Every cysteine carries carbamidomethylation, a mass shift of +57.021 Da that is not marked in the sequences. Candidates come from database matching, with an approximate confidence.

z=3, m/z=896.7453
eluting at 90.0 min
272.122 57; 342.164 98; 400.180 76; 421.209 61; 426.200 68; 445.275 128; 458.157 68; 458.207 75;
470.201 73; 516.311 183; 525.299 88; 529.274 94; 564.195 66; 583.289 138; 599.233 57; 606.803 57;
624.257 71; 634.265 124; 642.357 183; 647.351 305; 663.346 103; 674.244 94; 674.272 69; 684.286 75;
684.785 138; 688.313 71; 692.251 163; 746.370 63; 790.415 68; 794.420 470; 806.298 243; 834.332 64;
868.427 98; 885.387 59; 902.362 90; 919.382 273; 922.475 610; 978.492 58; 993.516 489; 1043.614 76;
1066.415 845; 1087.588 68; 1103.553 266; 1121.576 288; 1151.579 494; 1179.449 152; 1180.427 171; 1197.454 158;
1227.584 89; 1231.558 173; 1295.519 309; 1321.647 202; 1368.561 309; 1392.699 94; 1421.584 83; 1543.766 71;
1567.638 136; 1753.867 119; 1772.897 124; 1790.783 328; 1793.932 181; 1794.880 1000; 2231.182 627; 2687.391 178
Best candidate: TMEDSQNLM[Oxidation]MVAAEQAQFMANLAK [fairly high] or TMEDSQNLMM[Oxidation]VAAEQAQFMANLAK [very low]
Too few site-determining ions to place the modification firmly.
PTMs: oxidation on M9
Elemental formula: C111H182N30O39S4
Calculated monoisotopic mass: 2687.2063 Da
Error: +2.9 ppm
Cleavages seen: 15 of 23
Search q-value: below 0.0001
Observed mass: 2687.214 Da
Order not fixed by the main ion series: T1-S5, A13-E14, N21-K24
Explained peaks, taking the likeliest candidate: internal AAE = 272.122, internal AAEQ = 400.180, y4 = 445.275, y5 = 516.311, b5 = 564.195, y6 = 647.351, b6-H2O = 674.244, b6 = 692.251, y7 = 794.420, b7 = 806.298, b8-NH3 = 902.362, b8 = 919.382, y8 = 922.475, y9 = 993.516, b9 = 1066.415, y10 = 1121.576, b10-H2O = 1179.449, b10-NH3 = 1180.427, b10 = 1197.454, y12 = 1321.647, y13 = 1392.699, b13-NH3 = 1421.584, b14 = 1567.638
Likely interfering peptide: ITWGALPSVFTM[Oxidation]IGQR/2 at m/z 896.97, with b5 = 529.274, b6 = 642.357, y7 = 868.427, y10 = 1151.579

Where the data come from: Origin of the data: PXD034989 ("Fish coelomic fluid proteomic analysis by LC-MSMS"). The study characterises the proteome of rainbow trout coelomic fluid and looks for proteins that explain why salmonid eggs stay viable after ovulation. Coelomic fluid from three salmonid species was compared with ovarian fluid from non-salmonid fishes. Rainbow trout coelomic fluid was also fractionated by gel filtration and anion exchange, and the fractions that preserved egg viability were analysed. For digestion, trypsin was used. The spectra were recorded on timsTOF Pro.